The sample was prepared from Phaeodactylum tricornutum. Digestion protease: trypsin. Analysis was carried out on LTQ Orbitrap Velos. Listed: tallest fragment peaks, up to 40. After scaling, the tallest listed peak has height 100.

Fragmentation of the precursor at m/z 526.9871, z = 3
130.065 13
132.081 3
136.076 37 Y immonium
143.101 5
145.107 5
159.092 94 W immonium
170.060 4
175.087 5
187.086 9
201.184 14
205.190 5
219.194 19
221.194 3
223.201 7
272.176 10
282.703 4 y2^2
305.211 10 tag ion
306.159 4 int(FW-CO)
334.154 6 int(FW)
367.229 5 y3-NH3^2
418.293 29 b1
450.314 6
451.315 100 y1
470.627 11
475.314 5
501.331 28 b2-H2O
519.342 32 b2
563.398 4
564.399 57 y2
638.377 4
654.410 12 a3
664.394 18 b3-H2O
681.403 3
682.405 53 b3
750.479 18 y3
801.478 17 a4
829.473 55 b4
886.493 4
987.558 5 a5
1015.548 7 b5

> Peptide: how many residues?
Residue count: 7.

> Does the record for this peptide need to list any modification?
Yes, it carries an iTRAQ 8-plex tag on the N-terminus and an iTRAQ 8-plex tag on K7.

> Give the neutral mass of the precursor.
The expression (m/z − 1.00728) × 3 evaluates to 1577.939 Da.

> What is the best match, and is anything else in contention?
(itraq8)-LTYFWIK(itraq8) [secure]

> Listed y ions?
y1, y2 and y3.

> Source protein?
NAD-dependent epimerase/dehydratase domain-containing protein (PTTT1_LOCUS29762, A0A8J9TFB8), residues 317 to 323.

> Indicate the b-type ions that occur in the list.
b1, b2, b3, b4 and b5.